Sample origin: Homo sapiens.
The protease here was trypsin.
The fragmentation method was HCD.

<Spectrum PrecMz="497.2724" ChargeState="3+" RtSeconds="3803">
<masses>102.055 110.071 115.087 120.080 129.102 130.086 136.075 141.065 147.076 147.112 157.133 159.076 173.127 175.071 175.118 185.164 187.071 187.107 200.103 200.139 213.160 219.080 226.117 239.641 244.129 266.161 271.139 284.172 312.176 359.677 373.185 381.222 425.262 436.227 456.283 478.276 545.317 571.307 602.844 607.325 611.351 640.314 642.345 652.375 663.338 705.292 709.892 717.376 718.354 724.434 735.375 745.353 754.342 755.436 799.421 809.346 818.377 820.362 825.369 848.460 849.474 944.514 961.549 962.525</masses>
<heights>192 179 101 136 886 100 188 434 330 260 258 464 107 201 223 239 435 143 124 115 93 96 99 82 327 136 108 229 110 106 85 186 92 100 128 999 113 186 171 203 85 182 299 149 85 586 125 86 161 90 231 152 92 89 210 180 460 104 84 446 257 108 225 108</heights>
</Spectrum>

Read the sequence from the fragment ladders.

Precursor m/z 497.2724 at 3+ works out to 1488.795 Da neutral mass.

y ladder as read from the C-terminus, with water plus a proton (19.018) as the base:
y1 147.112: +128.094 = K
y2 284.172: +137.060 = H
y3 381.222: +97.050 = P
y4 478.276: +97.054 = P
y5 607.325: +129.049 = E
y6 735.375: +128.050 = Q
y7 848.460: +113.085 = L/I
y8 961.549: +113.089 = L/I
Remainder from the last y ion to MH+: 528.25 = an open gap

The b series goes from the N-terminus, and its starting value is a proton (1.007):
b? 187.071: +186.064 = possibly W, or A + D, or E + G
b? 642.345: +455.274 = an open gap
b? 755.436: +113.091 = L/I

Between the cleavages of b 187.071 and y 961.549, by the precursor mass: 342.19 = possibly R + W

Partial sequence: [186.064 Da][342.19 Da]LLQEPPHK. Leu and Ile weigh the same, so both are written L.

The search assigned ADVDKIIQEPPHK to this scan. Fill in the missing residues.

Gap 186.064 -> AD (186.064)
Gap 342.19 -> VDK (342.190)
Total: 1488.794 Da calculated, 1488.795 Da from the precursor.

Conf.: near certain
Peak assignments: 102.055 immonium E | 110.071 immonium H | 129.102 y(1)-H2O | 130.086 y(1)-NH3 | 147.112 y(1) | 159.076 a(2) | 187.071 b(2) | 239.641 y(4)^2 | 244.129 internal DK | 266.161 y(2)-H2O | 284.172 y(2) | 359.677 y(6)-NH3^2 | 381.222 y(3) | 456.283 internal VDKI | 478.276 y(4) | 545.317 y(9)^2 | 602.844 y(10)^2 | 607.325 y(5) | 642.345 b(6) | 652.375 y(11)^2 | 663.338 b(12)-H2O^2 | 709.892 y(12)^2 | 717.376 y(6)-H2O | 718.354 y(6)-NH3 | 735.375 y(6) | 755.436 b(7) | 848.460 y(7) | 944.514 y(8)-NH3 | 961.549 y(8)